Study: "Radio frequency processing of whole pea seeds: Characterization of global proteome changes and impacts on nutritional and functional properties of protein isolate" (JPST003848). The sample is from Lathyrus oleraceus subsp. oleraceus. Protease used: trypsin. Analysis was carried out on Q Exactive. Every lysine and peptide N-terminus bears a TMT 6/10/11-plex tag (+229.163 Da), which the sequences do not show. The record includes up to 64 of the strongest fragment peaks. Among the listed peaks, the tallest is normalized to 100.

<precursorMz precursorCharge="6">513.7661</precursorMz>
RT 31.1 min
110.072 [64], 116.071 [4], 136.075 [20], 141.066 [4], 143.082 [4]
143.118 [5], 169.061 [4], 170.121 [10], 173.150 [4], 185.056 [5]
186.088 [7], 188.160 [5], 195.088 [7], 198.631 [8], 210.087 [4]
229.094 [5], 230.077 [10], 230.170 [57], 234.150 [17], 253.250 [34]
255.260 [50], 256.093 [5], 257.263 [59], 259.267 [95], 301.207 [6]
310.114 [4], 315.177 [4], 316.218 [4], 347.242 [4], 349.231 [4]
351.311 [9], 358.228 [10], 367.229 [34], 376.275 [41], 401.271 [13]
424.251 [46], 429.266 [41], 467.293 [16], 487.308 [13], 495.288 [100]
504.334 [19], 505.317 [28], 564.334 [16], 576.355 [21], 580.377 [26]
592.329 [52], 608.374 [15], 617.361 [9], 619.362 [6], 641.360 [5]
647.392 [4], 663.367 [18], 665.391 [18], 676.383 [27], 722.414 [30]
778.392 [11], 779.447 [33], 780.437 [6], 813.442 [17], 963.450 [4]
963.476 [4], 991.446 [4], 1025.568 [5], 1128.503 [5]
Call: HGAIGGGIGSTGQEYVREEHHGDQK [99%]
Theoretical neutral mass: 3076.5481 Da; Mass error: +1.6 ppm; Bond coverage: 11 of 24; Protein match: Dehydrin (KIW84_011009, A0A9D4YMF5); Organism: Pisum sativum; Order taken from the database: G7-H20
Peak identities: b3 (495.288); imm H (110.072); cleaved tag (230.170); b2 (424.251); y1 (376.275); b1 (367.229); b6 (722.414); y4 (676.383); a4 (580.377); imm Y (136.075); y2 (504.334); b5 (665.391); y5 (813.442); a3 (467.293); b4 (608.374); y2-17 (487.308); int(GQ) (186.088); int(HG) (195.088); y3 (619.362); int(HGD) (310.114)